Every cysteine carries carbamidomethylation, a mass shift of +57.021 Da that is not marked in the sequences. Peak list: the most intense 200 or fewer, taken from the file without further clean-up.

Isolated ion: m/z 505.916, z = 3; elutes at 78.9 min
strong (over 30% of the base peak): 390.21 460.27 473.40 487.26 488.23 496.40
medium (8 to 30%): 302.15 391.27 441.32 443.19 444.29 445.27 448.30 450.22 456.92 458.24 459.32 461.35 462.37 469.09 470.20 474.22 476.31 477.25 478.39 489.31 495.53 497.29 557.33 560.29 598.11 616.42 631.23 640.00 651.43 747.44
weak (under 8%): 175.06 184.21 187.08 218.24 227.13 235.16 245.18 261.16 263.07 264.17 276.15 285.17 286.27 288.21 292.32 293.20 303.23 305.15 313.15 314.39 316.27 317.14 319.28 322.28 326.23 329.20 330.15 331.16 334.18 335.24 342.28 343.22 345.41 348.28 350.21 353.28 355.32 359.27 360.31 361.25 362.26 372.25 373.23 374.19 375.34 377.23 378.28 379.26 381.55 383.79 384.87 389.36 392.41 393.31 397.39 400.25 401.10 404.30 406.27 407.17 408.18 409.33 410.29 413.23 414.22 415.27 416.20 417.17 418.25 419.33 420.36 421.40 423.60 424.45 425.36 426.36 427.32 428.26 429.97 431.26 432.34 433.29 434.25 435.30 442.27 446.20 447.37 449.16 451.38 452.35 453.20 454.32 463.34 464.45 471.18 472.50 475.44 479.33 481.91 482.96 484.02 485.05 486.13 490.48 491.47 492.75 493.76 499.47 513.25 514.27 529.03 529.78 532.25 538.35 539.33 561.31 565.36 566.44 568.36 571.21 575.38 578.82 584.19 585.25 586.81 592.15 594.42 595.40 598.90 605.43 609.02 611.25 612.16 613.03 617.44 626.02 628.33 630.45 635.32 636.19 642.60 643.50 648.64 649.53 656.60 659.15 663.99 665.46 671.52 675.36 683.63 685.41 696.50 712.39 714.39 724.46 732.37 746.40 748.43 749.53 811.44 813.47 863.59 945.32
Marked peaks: 329.20 (y3); 458.24 (y4); 685.41 (y7); 443.19 (y9 2+); 557.33 (y11 2+); 187.08 (b2); 631.23 (b6); 473.40 (b10 2+)
Proposed peptide: GEESEVTVGGLEPGR
ID confidence: probable, 90%
Lower-ranked matches: none
PTMs: none; Monoisotopic mass: 1514.7213 Da; Intensity explained: 8%; Backbone bonds with an ion: 7 of 14; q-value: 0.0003

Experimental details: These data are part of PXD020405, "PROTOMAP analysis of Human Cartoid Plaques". Material from Homo sapiens was analysed. The enzyme used for digestion was trypsin. MS2 fragmentation method: CID. Fragment masses are of low resolution, good to about 0.5 m/z.